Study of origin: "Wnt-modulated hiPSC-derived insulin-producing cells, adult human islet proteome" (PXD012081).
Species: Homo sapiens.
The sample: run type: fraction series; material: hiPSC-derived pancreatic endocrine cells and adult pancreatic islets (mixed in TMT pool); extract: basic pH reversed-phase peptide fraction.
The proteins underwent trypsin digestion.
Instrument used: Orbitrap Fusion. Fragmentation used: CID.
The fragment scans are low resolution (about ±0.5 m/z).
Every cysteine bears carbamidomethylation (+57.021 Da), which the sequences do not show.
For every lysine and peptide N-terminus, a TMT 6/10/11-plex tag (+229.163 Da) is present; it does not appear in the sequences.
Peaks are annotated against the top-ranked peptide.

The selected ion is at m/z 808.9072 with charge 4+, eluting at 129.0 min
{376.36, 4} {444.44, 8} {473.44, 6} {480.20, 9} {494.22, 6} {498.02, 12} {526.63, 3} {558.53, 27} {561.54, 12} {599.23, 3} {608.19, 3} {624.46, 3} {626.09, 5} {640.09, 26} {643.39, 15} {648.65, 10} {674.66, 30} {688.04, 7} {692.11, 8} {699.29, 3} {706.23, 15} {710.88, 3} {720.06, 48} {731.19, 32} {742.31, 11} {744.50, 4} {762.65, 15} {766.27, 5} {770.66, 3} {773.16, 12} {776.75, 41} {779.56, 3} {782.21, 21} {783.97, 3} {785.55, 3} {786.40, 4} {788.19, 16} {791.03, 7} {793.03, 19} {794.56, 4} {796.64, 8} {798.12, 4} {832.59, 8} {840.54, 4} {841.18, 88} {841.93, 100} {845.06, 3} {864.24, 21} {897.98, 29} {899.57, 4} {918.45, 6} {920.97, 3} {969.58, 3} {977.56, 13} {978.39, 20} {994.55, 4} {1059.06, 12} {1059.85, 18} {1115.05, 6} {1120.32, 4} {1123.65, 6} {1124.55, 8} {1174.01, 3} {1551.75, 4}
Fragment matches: 841.93 is y13++, 720.06 is b9++, 776.75 is b10++, 897.98 is y14++, 558.53 is b7++, 640.09 is b8++, 864.24 is y20+++, 978.39 is y15++, 793.03 is y12++, 1059.85 is y16++, 643.39 is b3, 977.56 is y6-NH3, 498.02 is y6++, 561.54 is y13+++, 742.31 is y11++, 648.65 is y9++, 480.20 is b2, 444.44 is b5++, 1115.05 is y17-H2O++, 1120.32 is b17++, 1551.75 is b10, 994.55 is y6, 376.36 is y1, 783.97 is y12-H2O++, 624.46 is y3
ID: LHYPM[Oxidation]VEYCIPTTSGEDVRDFTK
Certainty: almost certain, 99%
Other possibilities: -
Chemical formula: C138[13C]8H224N32[15N]2O44S2 | Calculated mass: 3231.5986 Da | Mass error: +0.3 ppm | Matched intensity: 55% | Source protein: Utrophin (UTRN, P46939) | Measured neutral mass: 3231.600 Da | Residues the ladder does not order: L1-H2, P4-M5, V6-E7, T13-S14, G15-D17, V18-D20, F21-T22